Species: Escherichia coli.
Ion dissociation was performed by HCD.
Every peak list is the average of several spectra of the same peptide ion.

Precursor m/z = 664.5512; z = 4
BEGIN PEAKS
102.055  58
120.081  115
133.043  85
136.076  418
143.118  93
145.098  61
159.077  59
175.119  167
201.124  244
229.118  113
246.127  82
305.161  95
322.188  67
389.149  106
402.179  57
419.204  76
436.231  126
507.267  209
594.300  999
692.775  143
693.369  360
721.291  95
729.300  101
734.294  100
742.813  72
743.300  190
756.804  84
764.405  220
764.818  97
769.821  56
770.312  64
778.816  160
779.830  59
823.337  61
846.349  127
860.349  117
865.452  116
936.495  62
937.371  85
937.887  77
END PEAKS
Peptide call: VEC[Carbamidomethyl]LELDNLMETAYATAVSANFR + a potassium ion in place of a proton (+37.956 Da) (site open)
Probability correct: 99%
Source protein: Succinate dehydrogenase flavoprotein subunit (sdhA, P0AC41)
Position in protein: 511-533
Labelled peaks: y1 at 175.119, y2 at 322.188, y3 at 436.231, y4 at 507.267, y5 at 594.300, y6 at 693.369, y7 at 764.405, y8 at 865.452, y9 at 936.495, b2 at 229.118, b3 at 389.149, y2-NH3 at 305.161, y3-NH3 at 419.204, a2 at 201.124, int(SA) at 159.077, imm. E at 102.055, imm. F at 120.081, imm. C(cam) at 133.043, imm. Y at 136.076